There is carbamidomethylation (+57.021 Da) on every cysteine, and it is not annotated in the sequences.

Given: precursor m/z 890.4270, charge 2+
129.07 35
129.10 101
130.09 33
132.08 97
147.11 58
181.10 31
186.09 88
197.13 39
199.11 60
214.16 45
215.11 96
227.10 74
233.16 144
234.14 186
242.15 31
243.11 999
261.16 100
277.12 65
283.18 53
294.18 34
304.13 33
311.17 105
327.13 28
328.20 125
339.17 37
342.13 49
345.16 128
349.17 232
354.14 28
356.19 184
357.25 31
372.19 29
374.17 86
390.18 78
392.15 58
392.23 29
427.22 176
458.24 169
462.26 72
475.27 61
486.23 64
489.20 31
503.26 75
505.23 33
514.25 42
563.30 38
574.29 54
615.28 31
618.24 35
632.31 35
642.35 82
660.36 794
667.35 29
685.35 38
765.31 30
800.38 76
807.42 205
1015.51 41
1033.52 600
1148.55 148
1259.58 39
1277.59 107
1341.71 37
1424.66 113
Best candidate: GGQLFEDPEFPTIDSK
Confidence: 99%
Alternatives: none close
PTMs: none
Formula: C80H118N18O28
Calculated mass: 1778.8363 Da
Precursor mass error: +1.8 ppm
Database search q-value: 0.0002
Observed mass: 1778.839 Da
Order not shown by the fragments: G1-Q3, P8-E9
Fragment ions:
129.07 35 unassigned
129.10 101 y1-H2O
130.09 33 y1-NH3
132.08 97 unassigned
147.11 58 y1
181.10 31 internal PT-H2O
186.09 88 internal GQ
197.13 39 unassigned
199.11 60 internal PT
214.16 45 internal QL-CO
215.11 96 a3
227.10 74 internal PE
233.16 144 internal LF-CO
234.14 186 y2
242.15 31 internal QL
243.11 999 b3
261.16 100 internal LF
277.12 65 internal FE
283.18 53 unassigned
294.18 34 unassigned
304.13 33 unassigned
311.17 105 unassigned
327.13 28 unassigned
328.20 125 a4
339.17 37 b4-NH3
342.13 49 internal EDP
345.16 128 unassigned
349.17 232 y3
354.14 28 unassigned
356.19 184 b4
357.25 31 unassigned
372.19 29 unassigned
374.17 86 internal PEF
390.18 78 unassigned
392.15 58 internal FED
392.23 29 unassigned
427.22 176 internal PTID
458.24 169 unassigned
462.26 72 y4
475.27 61 a5
486.23 64 b5-NH3
489.20 31 internal FEDP
503.26 75 b5
505.23 33 internal LFED
514.25 42 internal PTIDS
563.30 38 y5
574.29 54 unassigned
615.28 31 b6-NH3
618.24 35 unassigned
632.31 35 b6
642.35 82 y6-H2O
660.36 794 y6
667.35 29 unassigned
685.35 38 internal PEFPTI
765.31 30 unassigned
800.38 76 unassigned
807.42 205 y7
1015.51 41 y9-H2O
1033.52 600 y9
1148.55 148 y10
1259.58 39 y11-H2O
1277.59 107 y11
1341.71 37 unassigned
1424.66 113 y12

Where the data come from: Proteins were subjected to digestion with trypsin. Instrument used: Q Exactive.